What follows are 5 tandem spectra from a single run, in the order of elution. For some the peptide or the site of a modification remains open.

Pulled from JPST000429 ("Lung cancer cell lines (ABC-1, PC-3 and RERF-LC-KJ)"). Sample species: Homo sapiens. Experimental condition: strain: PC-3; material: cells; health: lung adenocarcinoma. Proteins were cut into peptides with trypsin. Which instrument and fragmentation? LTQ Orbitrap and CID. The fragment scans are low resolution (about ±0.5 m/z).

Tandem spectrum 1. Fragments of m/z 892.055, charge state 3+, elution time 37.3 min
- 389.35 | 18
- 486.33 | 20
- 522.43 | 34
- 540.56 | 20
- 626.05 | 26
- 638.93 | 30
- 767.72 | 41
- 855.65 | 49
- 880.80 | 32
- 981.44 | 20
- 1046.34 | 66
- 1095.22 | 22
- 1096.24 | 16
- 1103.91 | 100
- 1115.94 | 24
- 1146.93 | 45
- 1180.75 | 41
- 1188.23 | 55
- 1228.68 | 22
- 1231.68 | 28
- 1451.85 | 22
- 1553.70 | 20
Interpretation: AAASGQPRPEMQC[+71.0371]PAEHEEDMYR (probable)
Taxon: Homo sapiens
What each peak is:
- 389.35 | 18 [none]
- 486.33 | 20 [b(6)]
- 522.43 | 34 [none]
- 540.56 | 20 [b(11)-NH3 2+]
- 626.05 | 26 [none]
- 638.93 | 30 [y(10) 2+]
- 767.72 | 41 [none]
- 855.65 | 49 [y(13) 2+]
- 880.80 | 32 [none]
- 981.44 | 20 [b(18) 2+]
- 1046.34 | 66 [y(16) 2+ or b(19) 2+]
- 1095.22 | 22 [y(17) 2+]
- 1096.24 | 16 [none]
- 1103.91 | 100 [b(20) 2+]
- 1115.94 | 24 [none]
- 1146.93 | 45 [none]
- 1180.75 | 41 [none]
- 1188.23 | 55 [none]
- 1228.68 | 22 [none]
- 1231.68 | 28 [none]
- 1451.85 | 22 [none]
- 1553.70 | 20 [none]

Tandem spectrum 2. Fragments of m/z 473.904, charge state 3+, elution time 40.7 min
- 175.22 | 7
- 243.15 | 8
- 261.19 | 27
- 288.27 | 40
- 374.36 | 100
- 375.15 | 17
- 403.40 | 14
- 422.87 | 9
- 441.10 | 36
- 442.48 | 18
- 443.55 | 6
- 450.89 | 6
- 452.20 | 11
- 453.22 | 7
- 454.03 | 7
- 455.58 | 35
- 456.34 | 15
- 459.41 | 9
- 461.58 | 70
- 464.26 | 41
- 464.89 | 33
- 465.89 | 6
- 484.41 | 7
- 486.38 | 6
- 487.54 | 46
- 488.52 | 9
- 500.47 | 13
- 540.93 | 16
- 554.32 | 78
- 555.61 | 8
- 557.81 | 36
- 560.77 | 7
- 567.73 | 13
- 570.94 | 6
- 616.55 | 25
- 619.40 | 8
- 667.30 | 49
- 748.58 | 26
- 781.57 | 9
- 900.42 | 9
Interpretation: C[+71.0371]HQC[+71.0371]GKVFSLR (probable)
Taxon: Homo sapiens
What each peak is:
- 175.22 | 7 [y(1)]
- 243.15 | 8 [none]
- 261.19 | 27 [none]
- 288.27 | 40 [y(2)]
- 374.36 | 100 [none]
- 375.15 | 17 [none]
- 403.40 | 14 [none]
- 422.87 | 9 [none]
- 441.10 | 36 [none]
- 442.48 | 18 [none]
- 443.55 | 6 [none]
- 450.89 | 6 [none]
- 452.20 | 11 [none]
- 453.22 | 7 [none]
- 454.03 | 7 [none]
- 455.58 | 35 [none]
- 456.34 | 15 [none]
- 459.41 | 9 [none]
- 461.58 | 70 [none]
- 464.26 | 41 [none]
- 464.89 | 33 [none]
- 465.89 | 6 [none]
- 484.41 | 7 [none]
- 486.38 | 6 [none]
- 487.54 | 46 [none]
- 488.52 | 9 [none]
- 500.47 | 13 [none]
- 540.93 | 16 [none]
- 554.32 | 78 [none]
- 555.61 | 8 [none]
- 557.81 | 36 [b(9)-H2O 2+]
- 560.77 | 7 [none]
- 567.73 | 13 [none]
- 570.94 | 6 [none]
- 616.55 | 25 [none]
- 619.40 | 8 [none]
- 667.30 | 49 [none]
- 748.58 | 26 [none]
- 781.57 | 9 [none]
- 900.42 | 9 [none]

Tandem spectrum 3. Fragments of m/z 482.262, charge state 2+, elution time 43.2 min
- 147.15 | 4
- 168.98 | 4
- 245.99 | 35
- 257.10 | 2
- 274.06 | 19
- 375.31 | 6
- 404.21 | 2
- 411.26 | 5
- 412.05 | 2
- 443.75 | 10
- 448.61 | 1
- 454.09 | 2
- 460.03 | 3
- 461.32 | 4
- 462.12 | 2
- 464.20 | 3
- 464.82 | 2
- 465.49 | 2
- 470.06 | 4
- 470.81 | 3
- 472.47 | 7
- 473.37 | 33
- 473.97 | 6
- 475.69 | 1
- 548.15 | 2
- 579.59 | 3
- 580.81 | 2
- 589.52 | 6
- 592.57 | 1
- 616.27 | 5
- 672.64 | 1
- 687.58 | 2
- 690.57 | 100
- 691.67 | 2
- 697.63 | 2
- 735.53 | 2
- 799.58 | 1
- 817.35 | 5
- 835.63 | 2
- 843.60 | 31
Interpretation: C[+71.0371]VTSELLK (probable)
Taxon: Homo sapiens
What each peak is:
- 147.15 | 4 [none]
- 168.98 | 4 [none]
- 245.99 | 35 [a(2)]
- 257.10 | 2 [none]
- 274.06 | 19 [b(2)]
- 375.31 | 6 [b(3)]
- 404.21 | 2 [none]
- 411.26 | 5 [none]
- 412.05 | 2 [none]
- 443.75 | 10 [none]
- 448.61 | 1 [none]
- 454.09 | 2 [none]
- 460.03 | 3 [none]
- 461.32 | 4 [none]
- 462.12 | 2 [none]
- 464.20 | 3 [none]
- 464.82 | 2 [none]
- 465.49 | 2 [none]
- 470.06 | 4 [none]
- 470.81 | 3 [none]
- 472.47 | 7 [none]
- 473.37 | 33 [precursor-H2O 2+]
- 473.97 | 6 [none]
- 475.69 | 1 [none]
- 548.15 | 2 [none]
- 579.59 | 3 [none]
- 580.81 | 2 [none]
- 589.52 | 6 [y(5)]
- 592.57 | 1 [none]
- 616.27 | 5 [none]
- 672.64 | 1 [none]
- 687.58 | 2 [none]
- 690.57 | 100 [y(6)]
- 691.67 | 2 [y(6) 13C]
- 697.63 | 2 [none]
- 735.53 | 2 [none]
- 799.58 | 1 [none]
- 817.35 | 5 [b(7)]
- 835.63 | 2 [none]
- 843.60 | 31 [none]

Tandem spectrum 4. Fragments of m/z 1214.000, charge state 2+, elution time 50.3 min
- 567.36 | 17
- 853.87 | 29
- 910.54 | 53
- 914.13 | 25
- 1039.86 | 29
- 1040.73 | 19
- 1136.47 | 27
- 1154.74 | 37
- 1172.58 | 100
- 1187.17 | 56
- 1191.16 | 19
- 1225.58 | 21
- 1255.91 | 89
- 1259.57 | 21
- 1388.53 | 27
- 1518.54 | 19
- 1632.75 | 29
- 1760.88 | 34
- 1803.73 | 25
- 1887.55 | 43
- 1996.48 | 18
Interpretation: EDTGTYTC[+71.0371]MVSEEGGNSYGEVK (probable)
Taxon: Homo sapiens
What each peak is:
- 567.36 | 17 [none]
- 853.87 | 29 [y(8)]
- 910.54 | 53 [y(9)]
- 914.13 | 25 [none]
- 1039.86 | 29 [y(10)]
- 1040.73 | 19 [y(10) 13C]
- 1136.47 | 27 [none]
- 1154.74 | 37 [b(10)-H2O]
- 1172.58 | 100 [b(10)]
- 1187.17 | 56 [none]
- 1191.16 | 19 [none]
- 1225.58 | 21 [none]
- 1255.91 | 89 [y(12)]
- 1259.57 | 21 [b(11)]
- 1388.53 | 27 [b(12)]
- 1518.54 | 19 [none]
- 1632.75 | 29 [none]
- 1760.88 | 34 [y(16)]
- 1803.73 | 25 [none]
- 1887.55 | 43 [none]
- 1996.48 | 18 [none]

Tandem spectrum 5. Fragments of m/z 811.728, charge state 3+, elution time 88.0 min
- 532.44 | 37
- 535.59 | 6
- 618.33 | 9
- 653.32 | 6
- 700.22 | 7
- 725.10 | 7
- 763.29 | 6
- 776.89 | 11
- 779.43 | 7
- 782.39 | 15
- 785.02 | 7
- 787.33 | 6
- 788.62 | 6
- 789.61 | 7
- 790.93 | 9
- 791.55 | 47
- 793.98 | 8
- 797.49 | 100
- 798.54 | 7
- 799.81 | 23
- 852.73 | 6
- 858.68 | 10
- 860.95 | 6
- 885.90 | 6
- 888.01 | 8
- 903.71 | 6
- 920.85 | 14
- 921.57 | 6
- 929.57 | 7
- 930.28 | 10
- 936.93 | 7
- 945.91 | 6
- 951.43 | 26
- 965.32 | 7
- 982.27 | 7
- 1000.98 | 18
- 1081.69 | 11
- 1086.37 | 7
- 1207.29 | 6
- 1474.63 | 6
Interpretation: LIEGC[+71.0371]FEGYNATVLAYGQTGAGK (possible)
What each peak is:
- 532.44 | 37 [y(11) 2+]
- 535.59 | 6 [none]
- 618.33 | 9 [y(7)]
- 653.32 | 6 [none]
- 700.22 | 7 [none]
- 725.10 | 7 [none]
- 763.29 | 6 [y(8)-H2O]
- 776.89 | 11 [y(16)-H2O 2+]
- 779.43 | 7 [none]
- 782.39 | 15 [b(14)-H2O 2+]
- 785.02 | 7 [none]
- 787.33 | 6 [none]
- 788.62 | 6 [none]
- 789.61 | 7 [none]
- 790.93 | 9 [none]
- 791.55 | 47 [b(14) 2+]
- 793.98 | 8 [none]
- 797.49 | 100 [none]
- 798.54 | 7 [none]
- 799.81 | 23 [none]
- 852.73 | 6 [none]
- 858.68 | 10 [none]
- 860.95 | 6 [none]
- 885.90 | 6 [none]
- 888.01 | 8 [none]
- 903.71 | 6 [none]
- 920.85 | 14 [none]
- 921.57 | 6 [none]
- 929.57 | 7 [none]
- 930.28 | 10 [none]
- 936.93 | 7 [b(17) 2+]
- 945.91 | 6 [none]
- 951.43 | 26 [none]
- 965.32 | 7 [y(10)]
- 982.27 | 7 [none]
- 1000.98 | 18 [b(18) 2+]
- 1081.69 | 11 [none]
- 1086.37 | 7 [none]
- 1207.29 | 6 [none]
- 1474.63 | 6 [none]